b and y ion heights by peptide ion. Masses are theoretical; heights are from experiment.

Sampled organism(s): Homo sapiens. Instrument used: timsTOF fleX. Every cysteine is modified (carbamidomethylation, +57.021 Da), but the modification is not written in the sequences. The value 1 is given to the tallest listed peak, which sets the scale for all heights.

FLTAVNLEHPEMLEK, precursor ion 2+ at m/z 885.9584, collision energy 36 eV
276.155;0.67 = y2+
433.245;1.00 = b4+
532.313;0.73 = b5+
646.356;0.11 = b6+
746.375;0.45 = y6+
759.440;0.34 = b7+
883.434;0.41 = y7+
888.483;0.85 = b8+
1012.477;0.67 = y8+
1125.561;0.26 = y9+
1239.604;0.29 = y10+
1338.672;0.48 = y11+
1409.709;0.27 = y12+

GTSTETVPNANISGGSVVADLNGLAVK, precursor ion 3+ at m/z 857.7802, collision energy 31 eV
317.218;0.26 = y3+
476.199;0.28 = b5+
487.324;0.28 = y5+
500.295;0.56 = y10++
577.246;0.18 = b6+
621.856;0.40 = y13++
650.367;0.22 = y14++
676.315;1.00 = b7+
693.883;0.30 = y15++
714.451;0.09 = y7+
807.446;0.27 = y17++
829.478;0.20 = y8+
900.515;0.15 = y9+
948.513;0.48 = y20++
958.448;0.07 = b10+
998.047;0.29 = y21++
999.583;0.36 = y10+
1048.571;0.17 = y22++
1072.491;0.19 = b11+
1098.652;0.25 = y11+
1113.092;0.29 = y23++
1185.575;0.09 = b12+
1185.684;0.10 = y12+
1272.607;0.12 = b13+
1299.727;0.05 = y14+

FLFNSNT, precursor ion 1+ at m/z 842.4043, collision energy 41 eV
321.140;1.00 = y3+
408.228;0.92 = b3+
435.183;0.81 = y4+
522.271;0.35 = b4+
582.252;0.94 = y5+
609.303;0.83 = b5+
695.336;0.71 = y6+
723.346;0.35 = b6+

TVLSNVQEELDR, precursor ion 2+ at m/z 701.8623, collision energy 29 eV
290.146;0.65 = y2+
314.207;0.24 = b3+
515.282;1.00 = b5+
532.273;0.40 = y4+
614.351;0.86 = b6+
789.374;0.61 = y6+
871.452;0.46 = b8+
888.442;0.77 = y7+
1000.495;0.65 = b9+
1002.485;0.40 = y8+
1089.517;0.40 = y9+
1202.601;0.75 = y10+

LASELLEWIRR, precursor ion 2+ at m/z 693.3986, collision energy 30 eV
401.203;1.00 = b4+
630.383;0.52 = y4+
756.414;0.73 = b7+
759.426;0.68 = y5+
985.594;0.78 = y7+

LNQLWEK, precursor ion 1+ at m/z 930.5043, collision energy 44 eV
462.235;0.46 = y3+
469.277;0.70 = b4+
575.319;0.64 = y4+
655.356;0.74 = b5+
703.377;1.00 = y5+
784.399;0.60 = b6+

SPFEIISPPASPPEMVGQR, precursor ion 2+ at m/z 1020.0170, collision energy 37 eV
459.267;0.48 = y4+
461.203;0.69 = b4+
574.287;0.37 = b5+
687.371;0.90 = b6+
774.403;1.00 = b7+
913.456;0.50 = y8+
1000.488;0.32 = y9+
1168.578;0.46 = y11+
1265.631;0.26 = y12+

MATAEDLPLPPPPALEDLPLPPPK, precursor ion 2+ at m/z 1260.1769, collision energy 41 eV
438.271;1.00 = y4+
619.239;0.35 = b6+
732.323;0.88 = b7+
942.460;0.49 = b9+
1577.894;0.42 = y15+